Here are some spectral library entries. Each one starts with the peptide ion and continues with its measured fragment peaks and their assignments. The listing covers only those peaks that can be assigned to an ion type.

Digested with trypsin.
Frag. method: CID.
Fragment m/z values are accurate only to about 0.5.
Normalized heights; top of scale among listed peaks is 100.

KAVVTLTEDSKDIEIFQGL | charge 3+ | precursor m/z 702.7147
317.24 <3> <y3>
464.25 <11> <y4>
465.30 <2> <y4 M+1>
577.46 <8> <y5>
578.44 <1> <y5 M+1>
587.20 <3> <b11++>
612.53 <3> <b6>
659.22 <18> <b18+++>
765.67 <25> <b14++>
822.22 <100> <b15++>
895.74 <39> <b16++>
959.84 <33> <b17++>
How sure: near certain

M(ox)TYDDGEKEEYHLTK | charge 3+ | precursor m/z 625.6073
460.34 <6> <y7++>
524.60 <10> <y8++>
607.58 <35> <b10++>
617.12 <40> <y10++>
661.39 <5> <y5>
675.02 <26> <y11++>
732.58 <37> <y12++>
814.10 <100> <y13++>
864.71 <27> <y14++ or b14++>
How sure: near certain

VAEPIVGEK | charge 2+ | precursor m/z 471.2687
143.18 <5> <a2>
171.22 <17> <b2>
272.22 <3> <a3>
300.33 <22> <b3>
333.26 <12> <y3>
377.32 <10> <y7-H2O++>
386.27 <13> <y7++>
462.06 <43> <prec-H2O++>
510.46 <2> <b5>
642.45 <100> <y6>
643.45 <19> <y6 M+1>
753.48 <2> <y7-H2O>
771.48 <74> <y7>
772.57 <25> <y7 M+1>
842.72 <12> <y8>
843.53 <3> <y8 M+1>
How sure: near certain

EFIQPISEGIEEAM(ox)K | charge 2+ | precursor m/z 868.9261
294.18 <1> <y2>
365.39 <3> <y3>
372.13 <7> <b3-H2O>
390.22 <3> <b3>
500.24 <4> <b4-H2O>
518.24 <4> <b4>
610.45 <11> <y11++>
623.32 <8> <y5>
624.37 <2> <y5 M+1>
665.41 <8> <y12-H2O++>
674.59 <15> <y12++>
710.28 <6> <b6-H2O>
728.41 <8> <b6>
730.95 <7> <y13++>
736.51 <3> <y6>
793.43 <11> <y7>
794.27 <3> <y7 M+1>
922.57 <4> <y8>
944.48 <5> <b8>
945.53 <3> <b8 M+1>
1009.52 <31> <y9>
1010.58 <9> <y9 M+1>
1114.56 <6> <b10>
1115.63 <3> <b10 M+1>
1122.68 <4> <y10>
1123.73 <1> <y10 M+1>
1201.64 <2> <y11-H2O>
1219.51 <100> <y11>
1220.65 <45> <y11 M+1>
1243.54 <3> <b11>
1347.64 <8> <y12>
1348.72 <5> <y12 M+1>
1372.61 <4> <b12>
1572.64 <2> <b14-H2O>
How sure: near certain

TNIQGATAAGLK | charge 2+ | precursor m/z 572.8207
216.21 <39> <b2>
312.25 <4> <b3-NH3>
317.40 <7> <y3>
329.18 <24> <b3>
388.35 <10> <y4>
440.44 <12> <b4-NH3>
457.28 <24> <b4>
459.38 <5> <y5>
465.38 <23> <y10++>
497.39 <9> <b5-NH3>
560.58 <14> <y6>
563.86 <63> <prec-H2O++>
585.32 <5> <b6>
631.34 <9> <y7>
670.45 <6> <y8-H2O>
686.43 <4> <b7>
688.50 <100> <y8>
689.56 <23> <y8 M+1>
757.49 <5> <b8>
816.56 <65> <y9>
817.69 <23> <y9 M+1>
929.63 <50> <y10>
930.62 <10> <y10 M+1>
981.61 <8> <b11-NH3>
998.56 <17> <b11>
999.66 <6> <b11 M+1>
How sure: near certain

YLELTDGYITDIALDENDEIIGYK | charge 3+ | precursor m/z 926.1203
367.22 <41> <y3>
699.53 <48> <b12++>
722.48 <22> <y6>
735.02 <82> <b13++>
791.49 <19> <b14++>
837.60 <29> <y7>
854.99 <19> <y15++>
904.70 <21> <b16-H2O++>
911.52 <45> <y16++>
951.54 <48> <y8>
955.68 <30> <b8>
956.48 <18> <b8 M+1>
1068.66 <48> <b9>
1069.78 <20> <b9 M+1>
1080.69 <22> <y9>
1129.91 <25> <y20++>
1186.45 <38> <y21++>
1195.67 <84> <y10>
1196.85 <31> <y10 M+1>
1205.79 <100> <b21++>
1234.40 <30> <b22++>
1250.93 <32> <y22++>
1284.75 <51> <b11>
1315.85 <73> <b23++>
1379.93 <22> <y12>
1397.82 <49> <b12>
1468.69 <46> <b13>
How sure: near certain